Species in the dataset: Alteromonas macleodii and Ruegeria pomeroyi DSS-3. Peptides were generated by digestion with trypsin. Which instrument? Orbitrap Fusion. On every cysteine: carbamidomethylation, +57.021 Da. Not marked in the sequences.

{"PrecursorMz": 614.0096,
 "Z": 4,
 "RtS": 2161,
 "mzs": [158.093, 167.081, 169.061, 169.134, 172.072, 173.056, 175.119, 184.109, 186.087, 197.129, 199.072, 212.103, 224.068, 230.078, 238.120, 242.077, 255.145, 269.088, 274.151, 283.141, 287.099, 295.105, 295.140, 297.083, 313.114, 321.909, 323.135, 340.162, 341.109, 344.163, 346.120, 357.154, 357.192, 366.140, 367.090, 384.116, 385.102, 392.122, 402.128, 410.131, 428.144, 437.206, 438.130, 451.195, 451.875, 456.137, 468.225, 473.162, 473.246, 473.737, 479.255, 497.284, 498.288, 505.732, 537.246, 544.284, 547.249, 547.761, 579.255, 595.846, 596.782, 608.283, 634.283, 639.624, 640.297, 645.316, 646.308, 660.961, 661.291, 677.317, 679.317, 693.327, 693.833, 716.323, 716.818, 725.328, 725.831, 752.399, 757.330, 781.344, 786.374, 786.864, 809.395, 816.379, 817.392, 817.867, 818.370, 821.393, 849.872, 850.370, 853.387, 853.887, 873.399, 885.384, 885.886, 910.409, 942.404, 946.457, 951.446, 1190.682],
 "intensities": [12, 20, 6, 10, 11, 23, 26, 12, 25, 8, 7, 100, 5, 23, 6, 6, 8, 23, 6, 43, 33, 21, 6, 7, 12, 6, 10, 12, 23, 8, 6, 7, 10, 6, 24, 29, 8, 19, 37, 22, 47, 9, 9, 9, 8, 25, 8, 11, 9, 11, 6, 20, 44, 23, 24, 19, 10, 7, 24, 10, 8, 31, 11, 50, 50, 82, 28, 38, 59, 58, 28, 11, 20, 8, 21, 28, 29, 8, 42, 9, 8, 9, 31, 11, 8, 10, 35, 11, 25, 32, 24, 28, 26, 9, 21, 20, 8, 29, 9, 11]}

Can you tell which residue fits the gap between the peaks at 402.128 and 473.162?
A gap of 71.034 fits alanine (A), residue mass 71.037.

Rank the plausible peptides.
DGNDAPNAGQCPVM[Oxidation]HGHAAGTGM[Oxidation]R
Estimated probability: 99%

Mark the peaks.
158.09: y1-17, 173.06: b2, 175.12: y1, 269.09: b3-18, 283.14: internal APN, 287.10: b3, 340.16: y7(2+), 344.16: internal PVM[Oxidation], 346.12: internal GQC, 384.12: b4-18, 385.10: b4-17, 402.13: b4, 437.21: y9(2+), 451.88: y13(3+), 456.14: b5-17, 473.16: b5, 473.25: y5-64, 473.74: y10-64(2+), 505.73: y10(2+), 537.25: y5, 544.28: y6-64, 547.25: y11-64(2+), 579.26: y11(2+), 608.28: y6, 645.32: y13-64(2+), 660.96: y19(3+), 661.29: y19(3+) M+1, 677.32: y13(2+), 679.32: y7, 725.33: y14-64(2+), 725.83: y14-64(2+) M+1, 757.33: y14(2+), 816.38: y8, 817.87: y16-64(2+), 849.87: y16(2+), 850.37: y16(2+) M+1, 853.39: y17-64(2+), 853.89: y17-64(2+) M+1, 873.40: y9, 885.38: y17(2+), 910.41: y18-64(2+), 942.40: y18(2+), 946.46: y10-64

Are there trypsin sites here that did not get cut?
No, none.

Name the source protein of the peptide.
Catalase-peroxidase (katG, Q5LLG6, Ruegeria pomeroyi), residues 2 to 25.